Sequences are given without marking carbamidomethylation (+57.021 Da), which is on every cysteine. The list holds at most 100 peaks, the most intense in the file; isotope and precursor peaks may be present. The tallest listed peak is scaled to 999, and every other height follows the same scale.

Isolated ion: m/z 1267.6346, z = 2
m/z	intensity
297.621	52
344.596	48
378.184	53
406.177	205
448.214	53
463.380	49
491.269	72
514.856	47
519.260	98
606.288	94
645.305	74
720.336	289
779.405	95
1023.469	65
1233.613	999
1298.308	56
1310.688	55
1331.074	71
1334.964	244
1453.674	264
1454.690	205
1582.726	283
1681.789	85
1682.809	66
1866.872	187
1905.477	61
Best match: PGSLLSINAVEGYPLEDFSAEAVR (fairly high, 90%)
Modifications: none; Elemental formula: C113H176N28O38; Theoretical neutral mass: 2533.2700 Da; Precursor mass error: -6.1 ppm; Explained intensity: 51%; Backbone bonds with an ion: 7 of 23; Source protein: ATP synthase subunit delta, mitochondrial (BJF96_g3344, A0A2J8C9C5); Measured neutral mass: 2533.255 Da; Peptide ends: one end was not made by the enzyme
Annotated peaks: 779.41 y7 | 1023.47 y9 | 1233.61 y11 | 1453.67 y13 | 1582.73 y14 | 1681.79 y15 | 1866.87 y17

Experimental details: Biological source: Verticillium dahliae JR2. Sample details: strain: JR2; material: mycelium; medium: potato dextrose medium; time: 72 h growth; extract: GFP-Trap affinity pull-down. enzyme=trypsin. Analysis was carried out on Q Exactive HF. Peaks come from MaxQuant's processed lists, in which most multiply charged fragments are given as 1+.